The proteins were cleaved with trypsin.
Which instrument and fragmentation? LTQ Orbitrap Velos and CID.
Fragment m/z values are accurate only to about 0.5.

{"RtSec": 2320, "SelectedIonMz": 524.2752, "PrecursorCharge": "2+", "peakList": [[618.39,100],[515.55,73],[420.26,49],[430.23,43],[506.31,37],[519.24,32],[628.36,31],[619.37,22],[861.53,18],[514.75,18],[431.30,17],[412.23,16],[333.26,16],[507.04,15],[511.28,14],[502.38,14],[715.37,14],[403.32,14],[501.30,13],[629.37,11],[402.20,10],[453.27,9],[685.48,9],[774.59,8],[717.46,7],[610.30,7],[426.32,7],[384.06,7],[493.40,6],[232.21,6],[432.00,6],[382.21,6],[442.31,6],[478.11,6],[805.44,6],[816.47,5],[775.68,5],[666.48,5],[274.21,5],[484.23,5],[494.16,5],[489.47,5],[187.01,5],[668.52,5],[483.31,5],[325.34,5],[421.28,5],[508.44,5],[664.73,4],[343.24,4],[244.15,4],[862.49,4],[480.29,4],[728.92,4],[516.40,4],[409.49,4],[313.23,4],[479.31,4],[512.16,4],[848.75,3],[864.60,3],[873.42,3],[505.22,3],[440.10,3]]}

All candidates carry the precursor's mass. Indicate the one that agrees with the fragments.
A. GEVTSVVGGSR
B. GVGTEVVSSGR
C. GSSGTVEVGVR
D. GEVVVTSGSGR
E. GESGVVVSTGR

Option E. The counts of b and y ions that match are 5 for A, 5 for B, 9 for C, 8 for D and 16 for E.

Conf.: 0.99
Assignments: b2 = 187.01 | y2 = 232.21 | b3 = 274.21 | b4-18 = 313.23 | y3 = 333.26 | y4-18 or a5 = 402.20 | y4-17 = 403.32 | b5-18 = 412.23 | y4 = 420.26 | y4 iso1 = 421.28 | b5 = 430.23 | y5-18 or a6 = 501.30 | y5-17 = 502.38 | b6-18 = 511.28 | b6-18 iso1 = 512.16 | precursor-18^2 = 515.55 | y5 = 519.24 | b7-18 = 610.30 | y6 = 618.39 | y6 iso1 = 619.37 | b7 = 628.36 | b7 iso1 = 629.37 | b8 = 715.37 | y7 = 717.46 | y8 = 774.59 | y8 iso1 = 775.68 | b9 = 816.47 | y9 = 861.53 | y9 iso1 = 862.49 | b10 = 873.42